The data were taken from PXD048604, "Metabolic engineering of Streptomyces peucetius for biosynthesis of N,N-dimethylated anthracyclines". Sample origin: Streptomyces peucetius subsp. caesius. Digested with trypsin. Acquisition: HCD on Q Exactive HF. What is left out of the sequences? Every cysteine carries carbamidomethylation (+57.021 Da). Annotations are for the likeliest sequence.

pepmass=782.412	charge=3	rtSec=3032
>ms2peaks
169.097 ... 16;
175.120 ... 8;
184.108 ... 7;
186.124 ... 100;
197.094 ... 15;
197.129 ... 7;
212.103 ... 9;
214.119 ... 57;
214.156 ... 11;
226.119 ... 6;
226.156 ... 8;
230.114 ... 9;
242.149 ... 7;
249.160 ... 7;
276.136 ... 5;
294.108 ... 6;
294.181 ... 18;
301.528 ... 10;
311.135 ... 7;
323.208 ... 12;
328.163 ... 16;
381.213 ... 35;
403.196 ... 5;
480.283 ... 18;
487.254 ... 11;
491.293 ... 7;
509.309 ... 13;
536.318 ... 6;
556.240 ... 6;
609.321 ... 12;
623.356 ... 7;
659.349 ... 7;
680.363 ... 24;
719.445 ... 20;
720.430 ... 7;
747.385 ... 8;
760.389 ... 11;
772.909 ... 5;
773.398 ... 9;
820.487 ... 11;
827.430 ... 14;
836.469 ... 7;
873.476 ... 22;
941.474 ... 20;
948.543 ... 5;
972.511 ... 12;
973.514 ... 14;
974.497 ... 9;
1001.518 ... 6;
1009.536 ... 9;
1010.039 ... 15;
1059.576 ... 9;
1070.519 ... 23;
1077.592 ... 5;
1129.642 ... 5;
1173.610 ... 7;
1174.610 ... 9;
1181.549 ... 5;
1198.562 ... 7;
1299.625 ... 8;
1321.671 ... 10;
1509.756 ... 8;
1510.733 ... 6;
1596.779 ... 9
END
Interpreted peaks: int. NP-CO (184.108), a2 (186.124), b2-NH3 (197.094), int. NP (212.103), b2 (214.119), int. PK (226.156), int. TQ (230.114), y2 (294.181), b3-NH3 (311.135), int. PPK (323.208), b3 (328.163), y3 (381.213), y4 (480.283), int. PPKVS (509.309), y5 (609.321), y6 (680.363), y7 (827.430), b8 (836.469), y8 (941.474), b18-NH3²⁺ (974.497), y18²⁺ (1009.536), y18²⁺+i (1010.039), y9 (1070.519), b11-H2O (1129.642), y10-NH3 (1181.549), y10 (1198.562), y11 (1299.625), y13 (1509.756), y14 (1596.779)
Possible peptides:
  NVNPPKVSPLTQENFAEVSFK	0.99
Monoisotopic mass: 2344.2063 Da; Species: Streptomyces peucetius; Observed mass: 2344.214 Da; Residues the ladder does not order: N1-V2, P4-V7, P9-L10, F20-K21